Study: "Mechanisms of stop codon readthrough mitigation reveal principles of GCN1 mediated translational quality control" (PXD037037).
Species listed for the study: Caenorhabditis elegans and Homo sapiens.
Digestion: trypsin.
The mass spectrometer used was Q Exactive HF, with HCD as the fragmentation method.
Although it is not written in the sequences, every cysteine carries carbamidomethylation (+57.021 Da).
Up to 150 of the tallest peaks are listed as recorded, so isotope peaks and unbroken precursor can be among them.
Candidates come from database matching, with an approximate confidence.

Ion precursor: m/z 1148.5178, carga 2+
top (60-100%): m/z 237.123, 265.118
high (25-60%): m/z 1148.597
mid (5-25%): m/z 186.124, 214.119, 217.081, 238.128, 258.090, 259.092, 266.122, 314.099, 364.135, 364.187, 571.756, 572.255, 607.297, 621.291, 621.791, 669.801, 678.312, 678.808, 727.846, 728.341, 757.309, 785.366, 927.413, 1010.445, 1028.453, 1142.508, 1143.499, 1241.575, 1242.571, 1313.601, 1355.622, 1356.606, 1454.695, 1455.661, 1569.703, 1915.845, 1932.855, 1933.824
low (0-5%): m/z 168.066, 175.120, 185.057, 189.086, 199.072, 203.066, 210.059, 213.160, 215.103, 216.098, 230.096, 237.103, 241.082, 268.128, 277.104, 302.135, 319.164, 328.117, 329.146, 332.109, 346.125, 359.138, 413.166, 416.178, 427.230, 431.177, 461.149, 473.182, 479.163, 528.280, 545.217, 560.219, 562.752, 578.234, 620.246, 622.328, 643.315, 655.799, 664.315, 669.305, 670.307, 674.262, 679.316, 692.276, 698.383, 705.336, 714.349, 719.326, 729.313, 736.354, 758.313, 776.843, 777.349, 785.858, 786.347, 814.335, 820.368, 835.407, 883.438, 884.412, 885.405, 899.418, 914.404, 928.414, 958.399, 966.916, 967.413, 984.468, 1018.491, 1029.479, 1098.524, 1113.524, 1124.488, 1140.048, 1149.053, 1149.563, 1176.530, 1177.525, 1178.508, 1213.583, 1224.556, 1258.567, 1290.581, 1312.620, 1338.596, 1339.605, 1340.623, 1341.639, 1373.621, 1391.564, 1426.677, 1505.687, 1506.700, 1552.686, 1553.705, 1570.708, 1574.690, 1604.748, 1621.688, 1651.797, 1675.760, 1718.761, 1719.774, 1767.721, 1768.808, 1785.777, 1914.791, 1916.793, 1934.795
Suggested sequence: TYVPCTNFHGLTNVNVDSEE
Match confidence: 0.99
PTMs: only the fixed ones | Molecular formula: C98H146N26O36S | Error: +4.2 ppm | From protein: Large ribosomal subunit protein eL31 (rpl-31, Q9U332) | Location: 103-122 | Observed mass: 2295.021 Da
Matched peaks:
y2: 277.104
y3: 364.135
y4: 479.163
y5: 578.234
y6: 692.276
y11: 1176.530
y12: 1313.601
y14: 1574.690
y15: 1675.760
y17: 1932.855
y17²⁺: 966.916
b2: 265.118
b3: 364.187
b10: 1177.525
b11: 1290.581
b13: 1505.687
b14: 1604.748
y2-H2O: 259.092
y3-H2O: 346.125
y4-H2O: 461.149
y5-H2O: 560.219
y6-H2O: 674.262
y17-NH3²⁺: 958.399
b12-H2O: 1373.621
b17-NH3: 1915.845
a2: 237.123
internal DS-H2O: 185.057
internal NV-CO: 186.124
internal SE-CO: 189.086
internal SE-H2O: 199.072
internal DS: 203.066
internal NV: 214.119
internal VD: 215.103
internal TN: 216.098
internal SE: 217.081
internal PC-CO: 230.096
internal PC: 258.090
internal VDS: 302.135
internal DSE-H2O: 314.099
internal NVD: 329.146
internal DSE: 332.109
internal PCT: 359.138
internal NVDS: 416.178
internal NVNV: 427.230
internal VDSE: 431.177
internal PCTN: 473.182
internal PCTNFH: 757.309
a2 M+1: 238.128
b2 M+1: 266.122
internal PCTNFH M+1: 758.313
y17²⁺ M+1: 967.413
b13 M+1: 1506.700